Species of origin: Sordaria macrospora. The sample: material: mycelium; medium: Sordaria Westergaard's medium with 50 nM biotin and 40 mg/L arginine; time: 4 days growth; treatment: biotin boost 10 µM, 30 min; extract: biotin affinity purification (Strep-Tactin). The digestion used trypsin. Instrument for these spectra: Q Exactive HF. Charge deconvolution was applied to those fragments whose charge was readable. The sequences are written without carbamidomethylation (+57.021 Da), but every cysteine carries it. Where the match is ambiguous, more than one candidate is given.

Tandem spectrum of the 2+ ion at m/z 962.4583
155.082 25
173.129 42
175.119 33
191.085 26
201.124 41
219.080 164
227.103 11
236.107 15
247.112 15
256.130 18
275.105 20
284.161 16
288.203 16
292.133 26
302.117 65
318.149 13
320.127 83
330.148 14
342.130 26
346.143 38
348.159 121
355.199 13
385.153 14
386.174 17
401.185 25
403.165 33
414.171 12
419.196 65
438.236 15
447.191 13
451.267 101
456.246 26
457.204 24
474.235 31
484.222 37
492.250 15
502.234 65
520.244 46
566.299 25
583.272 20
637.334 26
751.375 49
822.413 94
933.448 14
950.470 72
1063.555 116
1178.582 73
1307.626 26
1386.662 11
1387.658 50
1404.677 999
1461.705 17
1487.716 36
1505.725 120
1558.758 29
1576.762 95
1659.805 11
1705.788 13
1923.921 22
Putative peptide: TVM[Oxidation]ATPEDLQANADYIR
Probability: 99%
Formula: C81H130N22O30S
Monoisotopic mass: 1922.9044 Da
Share of listed intensity explained: 89%
Backbone bonds with an ion: 15 of 16
Protein match: Biotin carboxylase (SMACR_09567, A0A8S8ZG96)
Position in protein: 88-104
Organism: Sordaria macrospora
Neutral mass: 1922.902 Da
Interpreted peaks: 173.129 (a2) | 175.119 (y1) | 191.085 (internal M[Oxidation]A-28) | 201.124 (b2) | 219.080 (internal M[Oxidation]A) | 227.103 (internal PE) | 247.112 (internal VM[Oxidation]) | 284.161 (b3-64) | 288.203 (y2) | 302.117 (internal M[Oxidation]AT-18) | 318.149 (internal VM[Oxidation]A) | 320.127 (internal M[Oxidation]AT) | 330.148 (b3-18) | 342.130 (internal PED) | 348.159 (b3) | 355.199 (b4-64) | 401.185 (b4-18) | 419.196 (b4) | 451.267 (y3) | 456.246 (b5-64) | 492.250 (a5) | 502.234 (b5-18) | 520.244 (b5) | 566.299 (y4) | 583.272 (internal PEDLQ) | 637.334 (y5) | 751.375 (y6) | 822.413 (y7) | 933.448 (y8-17) | 950.470 (y8) | 1063.555 (y9) | 1178.582 (y10) | 1307.626 (y11) | 1386.662 (y12-18) | 1387.658 (y12-17) | 1404.677 (y12) | 1487.716 (y13-18) | 1505.725 (y13) | 1558.758 (y14-18) | 1576.762 (y14) | 1659.805 (y15-64) | 1705.788 (y15-18) | 1923.921 (precursor)